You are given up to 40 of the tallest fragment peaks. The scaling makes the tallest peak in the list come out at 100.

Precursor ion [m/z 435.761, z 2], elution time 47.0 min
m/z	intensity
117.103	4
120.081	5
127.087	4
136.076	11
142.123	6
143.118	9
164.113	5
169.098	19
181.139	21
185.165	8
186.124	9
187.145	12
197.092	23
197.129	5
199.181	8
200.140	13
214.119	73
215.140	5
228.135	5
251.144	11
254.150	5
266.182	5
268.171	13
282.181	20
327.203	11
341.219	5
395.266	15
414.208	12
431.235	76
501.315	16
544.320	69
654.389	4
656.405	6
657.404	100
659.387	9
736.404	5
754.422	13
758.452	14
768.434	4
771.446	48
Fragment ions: 181.139 y1 +R[Label:13C(6)], 268.171 y2 +S, 431.235 y3 +Y, 544.320 y4 +L, 657.404 y5 +L, 771.446 y6 +N, 214.119 b2 +VN, 327.203 b3 +L, 164.113 y1-NH3, 251.144 y2-NH3, 414.208 y3-NH3, 754.422 y6-NH3, 197.092 b2-NH3, 186.124 a2, 200.140 internal NL-CO, 228.135 internal NL, 341.219 internal NLL, 136.076 Y immonium
Top candidate: VNLLYSR[Label:13C(6)]
Certainty: almost certain
Runners-up: none found
Elemental formula: C33[13C]6H65N11O11
Intensity explained: 73%
Cleavages seen: 6 of 6
From protein: Delta(3,5)-Delta(2,4)-dienoyl-CoA isomerase, mitochondrial (ECH1, Q13011)
Protein positions: 277-283
Taxon: Homo sapiens
Measured neutral mass: 869.507 Da

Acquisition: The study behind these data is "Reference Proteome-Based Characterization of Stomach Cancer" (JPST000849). Sample species: Homo sapiens. Sample details: strain: MKN-45; material: cells; health: stomach cancer; fraction: fraction 7. Proteins were digested with trypsin. Instrument used: Q Exactive. Fragmentation used: HCD.